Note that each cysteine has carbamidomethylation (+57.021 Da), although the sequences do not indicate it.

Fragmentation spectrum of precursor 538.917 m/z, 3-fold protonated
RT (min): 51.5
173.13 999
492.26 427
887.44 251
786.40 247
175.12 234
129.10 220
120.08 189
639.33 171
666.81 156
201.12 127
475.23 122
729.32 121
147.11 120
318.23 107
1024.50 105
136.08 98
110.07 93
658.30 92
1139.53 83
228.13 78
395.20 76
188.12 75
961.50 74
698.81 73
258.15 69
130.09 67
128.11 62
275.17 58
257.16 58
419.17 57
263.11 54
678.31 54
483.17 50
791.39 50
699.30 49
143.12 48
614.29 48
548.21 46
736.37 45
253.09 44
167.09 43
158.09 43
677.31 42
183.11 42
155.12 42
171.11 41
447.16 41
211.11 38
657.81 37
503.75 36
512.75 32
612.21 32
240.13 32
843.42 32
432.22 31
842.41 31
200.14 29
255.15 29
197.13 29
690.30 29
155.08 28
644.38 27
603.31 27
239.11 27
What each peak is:
m/z 175.12: y1
m/z 395.20: y3
m/z 492.26: y4
m/z 639.33: y5
m/z 786.40: y6
m/z 887.44: y7
m/z 1024.50: y8
m/z 512.75: y8++
m/z 1139.53: y9
m/z 201.12: b2
m/z 158.09: y1-NH3
m/z 475.23: y4-NH3
m/z 503.75: y8-H2O++
m/z 698.81: y11-H2O++
m/z 699.30: y11-NH3++
m/z 183.11: b2-H2O
m/z 173.13: a2
m/z 155.08: internal-PG
m/z 200.14: internal-VQ-CO
m/z 228.13: internal-VQ
m/z 239.11: internal-HT
m/z 253.09: internal-DH
m/z 110.07: Imm-H
m/z 120.08: Imm-F
m/z 136.08: Imm-Y
Matches:
  TVQM[Oxidation]DHTFFPGYR	99%
Mods: oxidation on M4
Chemical formula: C73H103N19O21S
Monoisotopic mass: 1613.7297 Da
Share of listed intensity explained: 62%
Bond coverage: 9 of 12
Species: Homo sapiens
Stretches of unproven order: T1-V2, Q3-M4, G11-Y12

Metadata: The analysed material came from Homo sapiens. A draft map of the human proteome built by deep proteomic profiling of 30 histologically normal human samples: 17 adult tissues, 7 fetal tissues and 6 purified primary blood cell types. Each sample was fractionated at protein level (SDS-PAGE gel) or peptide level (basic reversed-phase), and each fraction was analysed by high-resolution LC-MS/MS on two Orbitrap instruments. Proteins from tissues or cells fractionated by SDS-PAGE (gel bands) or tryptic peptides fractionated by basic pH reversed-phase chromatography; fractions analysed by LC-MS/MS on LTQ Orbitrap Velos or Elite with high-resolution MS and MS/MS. Proteolysis: trypsin. Ion dissociation was performed by HCD.